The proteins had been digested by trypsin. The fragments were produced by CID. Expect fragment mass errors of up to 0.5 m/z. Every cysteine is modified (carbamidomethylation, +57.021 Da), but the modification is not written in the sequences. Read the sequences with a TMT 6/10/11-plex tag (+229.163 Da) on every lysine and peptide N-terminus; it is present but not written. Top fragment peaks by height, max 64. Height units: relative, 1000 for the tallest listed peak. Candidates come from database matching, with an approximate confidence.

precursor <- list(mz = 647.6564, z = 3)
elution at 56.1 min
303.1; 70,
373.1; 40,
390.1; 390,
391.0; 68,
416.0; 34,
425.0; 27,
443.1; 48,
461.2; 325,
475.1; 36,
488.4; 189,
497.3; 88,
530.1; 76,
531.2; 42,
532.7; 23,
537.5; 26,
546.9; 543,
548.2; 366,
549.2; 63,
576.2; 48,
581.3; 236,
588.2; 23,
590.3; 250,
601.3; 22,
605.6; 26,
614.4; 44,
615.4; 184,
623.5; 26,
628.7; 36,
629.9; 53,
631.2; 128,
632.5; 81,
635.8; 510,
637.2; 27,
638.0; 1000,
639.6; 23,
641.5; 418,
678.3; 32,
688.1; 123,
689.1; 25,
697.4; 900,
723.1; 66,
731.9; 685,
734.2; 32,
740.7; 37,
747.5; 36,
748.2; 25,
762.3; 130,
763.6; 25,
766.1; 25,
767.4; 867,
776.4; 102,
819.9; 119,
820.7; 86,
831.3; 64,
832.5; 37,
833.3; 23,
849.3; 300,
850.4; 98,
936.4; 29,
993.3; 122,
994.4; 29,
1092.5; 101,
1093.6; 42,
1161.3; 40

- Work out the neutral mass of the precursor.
  A neutral mass of 1939.947 Da follows from (m/z − 1.00728) × 3.

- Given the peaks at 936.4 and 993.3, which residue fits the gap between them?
  For a gap of 56.9, the match is glycine (G), with residue mass 57.0.

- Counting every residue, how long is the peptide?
  Length: 17 residues.

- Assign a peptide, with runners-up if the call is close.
  SQMSADSGVSLTSASQR (99%)

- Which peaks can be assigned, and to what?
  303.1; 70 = y2,
373.1; 40 = n/a,
390.1; 390 = y3,
391.0; 68 = y3 isotope,
416.0; 34 = n/a,
425.0; 27 = n/a,
443.1; 48 = y4-H2O,
461.2; 325 = y4,
475.1; 36 = n/a,
488.4; 189 = b8-H2O++,
497.3; 88 = b8++,
530.1; 76 = y5-H2O,
531.2; 42 = n/a,
532.7; 23 = n/a,
537.5; 26 = n/a,
546.9; 543 = y11++ or b9++,
548.2; 366 = y5,
549.2; 63 = y5 isotope,
576.2; 48 = b3,
581.3; 236 = b10-H2O++,
588.2; 23 = n/a,
590.3; 250 = b10++,
601.3; 22 = n/a,
605.6; 26 = n/a,
614.4; 44 = n/a,
615.4; 184 = n/a,
623.5; 26 = n/a,
628.7; 36 = n/a,
629.9; 53 = n/a,
631.2; 128 = n/a,
632.5; 81 = n/a,
635.8; 510 = n/a,
637.2; 27 = n/a,
638.0; 1000 = b11-H2O++,
639.6; 23 = y13++,
641.5; 418 = precursor-H2O+++,
678.3; 32 = n/a,
688.1; 123 = n/a,
689.1; 25 = n/a,
697.4; 900 = b12++,
723.1; 66 = n/a,
731.9; 685 = b13-H2O++,
734.2; 32 = b5,
740.7; 37 = n/a,
747.5; 36 = n/a,
748.2; 25 = n/a,
762.3; 130 = y7,
763.6; 25 = n/a,
766.1; 25 = n/a,
767.4; 867 = b14-H2O++,
776.4; 102 = b14++,
819.9; 119 = b15++,
820.7; 86 = n/a,
831.3; 64 = n/a,
832.5; 37 = n/a,
833.3; 23 = n/a,
849.3; 300 = b6 or y8,
850.4; 98 = n/a,
936.4; 29 = b7,
993.3; 122 = b8,
994.4; 29 = b8 isotope,
1092.5; 101 = y11 or b9,
1093.6; 42 = n/a,
1161.3; 40 = n/a

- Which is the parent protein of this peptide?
  MAP kinase-activating death domain protein (Madd, Q80U28, Mus musculus), residues 1156 to 1172.

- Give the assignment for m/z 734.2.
  The signal at m/z 734.2 is annotated b5: the first 5 residues (SQMSA), charge 1+.

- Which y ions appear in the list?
  y2, y3, y4, y5, y7 and y13.